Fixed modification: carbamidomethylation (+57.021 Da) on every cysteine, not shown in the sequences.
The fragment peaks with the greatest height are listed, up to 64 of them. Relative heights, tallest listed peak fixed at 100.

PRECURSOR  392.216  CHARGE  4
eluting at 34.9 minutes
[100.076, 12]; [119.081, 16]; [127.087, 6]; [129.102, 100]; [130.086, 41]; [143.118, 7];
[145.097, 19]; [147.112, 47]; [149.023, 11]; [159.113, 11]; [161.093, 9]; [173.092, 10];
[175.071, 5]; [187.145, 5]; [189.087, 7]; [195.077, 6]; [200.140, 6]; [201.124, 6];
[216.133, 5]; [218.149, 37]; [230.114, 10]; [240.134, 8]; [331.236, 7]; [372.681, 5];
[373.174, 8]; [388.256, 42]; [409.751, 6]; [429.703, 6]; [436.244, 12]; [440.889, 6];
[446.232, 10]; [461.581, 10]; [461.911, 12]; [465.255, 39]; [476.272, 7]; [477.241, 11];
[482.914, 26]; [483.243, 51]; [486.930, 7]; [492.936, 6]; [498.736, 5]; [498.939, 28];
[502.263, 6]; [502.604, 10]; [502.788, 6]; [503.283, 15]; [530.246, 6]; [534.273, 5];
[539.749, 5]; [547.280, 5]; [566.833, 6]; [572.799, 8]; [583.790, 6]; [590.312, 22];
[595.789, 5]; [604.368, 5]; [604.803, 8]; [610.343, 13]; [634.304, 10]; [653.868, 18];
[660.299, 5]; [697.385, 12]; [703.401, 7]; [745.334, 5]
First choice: ATSSSKGETLKDTIK 99%
Mods: none
Calculated mass: 1564.8308 Da
Matched intensity: 42%
Backbone bonds with an ion: 10 of 14
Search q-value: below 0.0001
Protein's organism: Bacteroides intestinalis
Peak annotations:
147.112 y1
476.272 y4
604.368 y5
409.751 y7²⁺
502.788 y9²⁺
566.833 y10²⁺
610.343 y11²⁺
653.868 y12²⁺
436.244 y12³⁺
697.385 y13²⁺
465.255 y13³⁺
498.939 y14³⁺
173.092 b2
129.102 y1-H2O
130.086 y1-NH3
145.097 a2

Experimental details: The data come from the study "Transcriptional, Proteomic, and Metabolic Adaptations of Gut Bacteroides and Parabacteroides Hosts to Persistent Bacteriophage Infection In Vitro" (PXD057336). The proteins were cleaved with trypsin. Fragmentation: HCD; instrument: Orbitrap Exploris 480.